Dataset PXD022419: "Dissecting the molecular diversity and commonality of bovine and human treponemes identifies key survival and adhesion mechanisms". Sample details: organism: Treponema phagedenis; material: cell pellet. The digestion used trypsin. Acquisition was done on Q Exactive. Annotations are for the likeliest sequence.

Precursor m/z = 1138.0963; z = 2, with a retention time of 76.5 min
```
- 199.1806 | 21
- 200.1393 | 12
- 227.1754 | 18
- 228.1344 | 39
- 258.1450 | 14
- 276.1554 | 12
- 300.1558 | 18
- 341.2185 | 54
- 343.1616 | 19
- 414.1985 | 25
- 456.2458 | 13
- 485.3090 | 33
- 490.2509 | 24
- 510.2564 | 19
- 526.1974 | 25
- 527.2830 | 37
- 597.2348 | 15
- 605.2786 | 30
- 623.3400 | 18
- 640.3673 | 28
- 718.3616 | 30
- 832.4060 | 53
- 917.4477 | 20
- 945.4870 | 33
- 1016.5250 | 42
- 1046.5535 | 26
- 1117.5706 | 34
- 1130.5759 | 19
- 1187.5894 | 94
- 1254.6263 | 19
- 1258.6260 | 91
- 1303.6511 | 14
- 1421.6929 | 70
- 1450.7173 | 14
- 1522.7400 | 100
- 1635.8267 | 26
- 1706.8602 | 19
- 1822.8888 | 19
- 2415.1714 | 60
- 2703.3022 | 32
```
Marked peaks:
ion	m/z
y2	276.1554
y4	490.2509
y5	605.2786
y6	718.3616
y7	832.4060
y8	945.4870
y9	1016.5250
y10	1130.5759
y11	1187.5894
y12	1258.6260
y13	1421.6929
y14	1522.7400
y15	1635.8267
y16	1706.8602
b2	227.1754
b3	341.2185
b6	640.3673
y2-H2O	258.1450
b6-NH3	623.3400
a2	199.1806
int(IN-CO)	200.1393
int(IN)	228.1344
int(LDA)	300.1558
int(NLD)	343.1616
int(NLDA)	414.1985
int(INLD)	456.2458
Peptide matches:
1) IINLDALTYAGNALNLDDVEK (confidence 99%)
Elemental formula: C100H163N25O35
Calculated monoisotopic mass: 2274.1743 Da
Intensity explained: 71%
Cleavages seen: 16 of 20
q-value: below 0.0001
Observed mass: 2274.178 Da
Residues the ladder does not order: L4-D5, D18-V19, E20-K21